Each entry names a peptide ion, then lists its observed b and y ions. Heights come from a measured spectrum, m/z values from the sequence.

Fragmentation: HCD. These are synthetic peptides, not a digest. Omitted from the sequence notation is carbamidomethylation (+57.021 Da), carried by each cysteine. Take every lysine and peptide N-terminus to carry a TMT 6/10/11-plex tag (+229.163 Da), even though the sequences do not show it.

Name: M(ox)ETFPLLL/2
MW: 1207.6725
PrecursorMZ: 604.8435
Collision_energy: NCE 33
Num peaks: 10
132.102 4 y1+
245.186 28 y2+
377.206 1 b1+
455.323 7 y4+
506.248 3 b2+
607.296 14 b3+
754.364 100 b4+
851.417 4 b5+
964.501 61 b6+
1077.585 3 b7+

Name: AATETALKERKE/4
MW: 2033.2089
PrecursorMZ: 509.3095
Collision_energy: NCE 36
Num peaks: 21
148.060 6 y1+
301.207 9 b1+
331.213 32 y3++
372.244 13 b2+
420.940 4 y6+++
444.619 4 y7+++
473.292 22 b3+
478.301 100 y8+++
505.318 41 y2+
510.640 15 b10+++
521.315 7 y9+++
554.998 7 y10+++
578.677 24 y11+++
602.335 77 b4+
622.884 23 b8++
666.424 9 y7++
687.406 19 b9++
703.382 14 b5+
716.948 8 y8++
774.419 13 b6+
867.512 7 y11++

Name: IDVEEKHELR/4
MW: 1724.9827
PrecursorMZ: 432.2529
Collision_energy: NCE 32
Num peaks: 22
175.119 19 y1+
277.656 36 y4++
288.203 43 y2+
304.526 23 y5+++
343.254 11 b1+
347.540 8 y6+++
390.554 6 y7+++
417.246 34 y3+
423.577 25 y8+++
437.255 13 b7+++
456.285 36 y5++
458.281 100 b2+
461.919 4 y9+++
480.270 6 b8+++
520.806 45 y6++
554.305 28 y4+
557.350 46 b3+
585.327 38 y7++
586.850 49 b6++
686.392 30 b4+
692.375 15 y9++
815.435 5 b5+

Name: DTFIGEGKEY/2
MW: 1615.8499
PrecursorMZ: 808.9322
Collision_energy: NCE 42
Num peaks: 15
345.197 77 b1+
446.245 77 b2+
593.313 100 b3+
653.874 3 b8++
668.382 8 y3+
706.397 36 b4+
725.403 29 y4+
763.419 23 b5+
854.446 10 y5+
892.461 23 b6+
911.467 42 y6+
949.483 11 b7+
1024.551 14 y7+
1171.620 6 y8+
1272.667 8 y9+

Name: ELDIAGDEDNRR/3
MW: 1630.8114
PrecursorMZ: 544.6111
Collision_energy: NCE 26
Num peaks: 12
175.119 6 y1+
223.135 61 y3++
280.649 11 y4++
345.170 67 y5++
523.255 100 y9++
587.324 61 b3+
637.310 6 y11++
700.408 17 b4+
729.357 11 b11++
771.445 6 b5+
943.493 28 b7+
1187.563 17 b9+

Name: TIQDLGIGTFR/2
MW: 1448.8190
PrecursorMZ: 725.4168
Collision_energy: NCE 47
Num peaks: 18
175.119 98 y1+
322.187 20 y2+
331.218 100 b1+
423.235 4 y3+
444.302 33 b2+
480.257 11 y4+
572.361 16 b3+
593.341 3 y5+
650.362 8 y6+
687.387 66 b4+
763.446 36 y7+
800.472 10 b5+
857.493 24 b6+
878.473 3 y8+
970.577 1 b7+
1006.532 2 y9+
1027.599 1 b8+
1119.616 2 y10+

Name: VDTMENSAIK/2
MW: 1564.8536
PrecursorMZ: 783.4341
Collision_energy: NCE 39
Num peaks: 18
329.239 45 b1+
376.276 96 y1+
444.266 100 b2+
489.360 36 y2+
545.313 32 b3+
560.397 21 y3+
647.429 23 y4+
676.354 22 b4+
761.472 25 y5+
805.396 37 b5+
890.514 21 y6+
919.439 24 b6+
1006.471 28 b7+
1021.555 11 y7+
1077.508 32 b8+
1122.603 22 y8+
1190.592 18 b9+
1237.630 24 y9+